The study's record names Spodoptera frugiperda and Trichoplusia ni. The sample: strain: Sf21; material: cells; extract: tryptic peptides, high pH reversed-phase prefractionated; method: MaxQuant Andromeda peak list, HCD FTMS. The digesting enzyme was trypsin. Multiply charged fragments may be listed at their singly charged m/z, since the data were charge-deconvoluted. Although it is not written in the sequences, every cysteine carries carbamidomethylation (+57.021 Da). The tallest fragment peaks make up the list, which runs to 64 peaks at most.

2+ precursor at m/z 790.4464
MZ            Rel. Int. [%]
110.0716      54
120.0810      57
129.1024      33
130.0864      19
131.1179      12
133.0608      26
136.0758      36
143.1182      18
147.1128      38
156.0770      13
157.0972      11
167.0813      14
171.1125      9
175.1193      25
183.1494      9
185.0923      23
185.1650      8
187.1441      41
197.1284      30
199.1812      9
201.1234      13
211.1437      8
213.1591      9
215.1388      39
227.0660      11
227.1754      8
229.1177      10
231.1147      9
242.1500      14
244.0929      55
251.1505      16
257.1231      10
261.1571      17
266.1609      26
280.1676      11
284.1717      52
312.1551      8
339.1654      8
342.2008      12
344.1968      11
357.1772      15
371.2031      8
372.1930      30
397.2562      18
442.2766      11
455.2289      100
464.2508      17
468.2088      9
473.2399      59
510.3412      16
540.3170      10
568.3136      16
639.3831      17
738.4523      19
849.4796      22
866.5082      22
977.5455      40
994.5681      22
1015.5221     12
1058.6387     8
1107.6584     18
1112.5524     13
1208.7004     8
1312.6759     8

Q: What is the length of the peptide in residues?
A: Its length is 13 residues.

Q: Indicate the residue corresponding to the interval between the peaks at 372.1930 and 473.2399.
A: For a gap of 101.0469, the match is threonine (T), with residue mass 101.0477.

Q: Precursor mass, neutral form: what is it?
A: Multiplying (m/z − 1.00728) by 2 gives a neutral mass of 1578.878 Da.

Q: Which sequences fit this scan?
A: [Gln->pyro-Glu]-QFLTLQQVELLHK
Conf.: very high, 99%

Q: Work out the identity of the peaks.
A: 455.2289 = b4-H2O+ | 473.2399 = b4+ | 120.0810 = imm F | 110.0716 = imm H | 284.1717 = y2+ | 187.1441 = int. LT-CO | 977.5455 = y8-NH3+ | 215.1388 = int. LT | 147.1128 = y1+ | 129.1024 = y1-H2O+ | 372.1930 = b3+ | 197.1284 = int. LT-H2O | 266.1609 = y2-H2O+ | 866.5082 = y7+ | 994.5681 = y8+ | 849.4796 = y7-NH3+ | 738.4523 = y6+ | 130.0864 = y1-NH3+ | 397.2562 = y3+ | 1107.6584 = y9+ | 639.3831 = y5+ | 568.3136 = b5-H2O+ | 510.3412 = y4+ | 251.1505 = int. LH | 357.1772 = int. QVE | 242.1500 = int. LQ | 201.1234 = int. VE-CO | 342.2008 = int. VEL | 344.1968 = a3+ | 257.1231 = int. QQ | 229.1177 = int. VE | 231.1147 = a2+ | 199.1812 = int. LL-CO | 339.1654 = int. QVE-H2O | 1208.7004 = y10+ | 227.1754 = int. LL

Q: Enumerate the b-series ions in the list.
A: b3 and b4.

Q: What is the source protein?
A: 40-kDa huntingtin-associated protein (LOC118271958, A0A9R0D870, Spodoptera frugiperda), residues 303 to 315 (not unique: other genes encoding it, 1).

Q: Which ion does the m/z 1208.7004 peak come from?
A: m/z: 1208.7004 | Ion: y10+ | Description: the last 10 residues (TLQQVELLHK), charge 1+